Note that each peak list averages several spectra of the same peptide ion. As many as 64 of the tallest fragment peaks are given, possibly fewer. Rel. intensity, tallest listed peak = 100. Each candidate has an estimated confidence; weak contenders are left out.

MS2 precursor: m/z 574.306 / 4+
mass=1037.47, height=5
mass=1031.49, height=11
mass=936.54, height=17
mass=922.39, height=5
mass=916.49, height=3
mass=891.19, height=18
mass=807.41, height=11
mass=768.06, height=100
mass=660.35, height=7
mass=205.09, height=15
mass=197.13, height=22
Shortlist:
1. EITLGFVDLLRDDFIEKDR | probable
Intensity explained: 68%; From protein: Ribulose bisphosphate carboxylase large chain (rbcL, P00874); Location: 340-358; Species: Zea mays
Peaks accounted for: 660.35: y5, 807.41: y6, 922.39: y7, 1037.47: y8, 768.06: y12++, 891.19: y14++

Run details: This one is from Zea mays. Dissociation method: HCD. Fragment m/z values are accurate only to about 0.5.